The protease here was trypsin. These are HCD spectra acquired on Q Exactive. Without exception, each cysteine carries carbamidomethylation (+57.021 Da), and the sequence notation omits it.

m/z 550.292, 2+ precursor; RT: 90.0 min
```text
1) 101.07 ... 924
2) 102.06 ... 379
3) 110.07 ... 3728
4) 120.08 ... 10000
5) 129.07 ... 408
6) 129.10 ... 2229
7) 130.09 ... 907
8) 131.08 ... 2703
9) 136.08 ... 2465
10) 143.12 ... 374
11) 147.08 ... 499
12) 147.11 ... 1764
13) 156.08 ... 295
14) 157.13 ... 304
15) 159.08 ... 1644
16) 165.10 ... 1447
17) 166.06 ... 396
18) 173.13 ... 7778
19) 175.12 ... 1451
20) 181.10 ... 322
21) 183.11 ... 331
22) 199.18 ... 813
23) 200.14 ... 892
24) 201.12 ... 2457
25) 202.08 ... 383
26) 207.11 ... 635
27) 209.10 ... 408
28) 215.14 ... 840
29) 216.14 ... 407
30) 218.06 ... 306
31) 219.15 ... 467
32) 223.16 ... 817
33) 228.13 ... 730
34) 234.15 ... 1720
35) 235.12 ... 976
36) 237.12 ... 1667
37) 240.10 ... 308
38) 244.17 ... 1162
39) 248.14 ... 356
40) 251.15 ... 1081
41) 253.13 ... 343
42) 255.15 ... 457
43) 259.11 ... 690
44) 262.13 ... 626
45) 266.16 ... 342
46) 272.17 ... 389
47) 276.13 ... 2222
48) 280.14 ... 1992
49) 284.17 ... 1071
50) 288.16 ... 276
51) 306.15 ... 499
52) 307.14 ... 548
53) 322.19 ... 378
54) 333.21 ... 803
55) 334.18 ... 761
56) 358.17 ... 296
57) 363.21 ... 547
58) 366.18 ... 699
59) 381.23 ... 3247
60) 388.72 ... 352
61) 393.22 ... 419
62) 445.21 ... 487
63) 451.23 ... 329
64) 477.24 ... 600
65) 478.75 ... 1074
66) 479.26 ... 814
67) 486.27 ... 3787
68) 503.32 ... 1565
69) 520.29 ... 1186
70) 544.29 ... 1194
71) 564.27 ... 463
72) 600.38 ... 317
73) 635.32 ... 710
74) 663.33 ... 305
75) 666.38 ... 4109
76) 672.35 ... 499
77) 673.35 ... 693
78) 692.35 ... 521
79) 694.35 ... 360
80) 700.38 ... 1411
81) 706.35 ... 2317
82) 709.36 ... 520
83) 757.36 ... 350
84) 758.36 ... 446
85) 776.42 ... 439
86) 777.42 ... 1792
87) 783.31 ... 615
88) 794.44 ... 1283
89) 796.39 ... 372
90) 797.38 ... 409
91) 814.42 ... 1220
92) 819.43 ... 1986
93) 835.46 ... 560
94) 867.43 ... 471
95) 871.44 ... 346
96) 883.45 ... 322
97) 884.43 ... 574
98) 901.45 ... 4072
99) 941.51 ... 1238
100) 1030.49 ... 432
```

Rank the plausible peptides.
1. SAFQYGLVSK: 0.99

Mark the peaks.
y1 at 147.11; y2 at 234.15; y3 at 333.21; y5 at 503.32; y6 at 666.38; y7 at 794.44; y8 at 941.51; b2 at 159.08; b3 at 306.15; y1-H2O at 129.10; y1-NH3 at 130.09; y2-H2O at 216.14; y7-H2O at 776.42; y7-NH3 at 777.42; y7-H2O^2+ at 388.72; a2 at 131.08; YGL internal at 334.18; Q immonium at 101.07; F immonium at 120.08; Y immonium at 136.08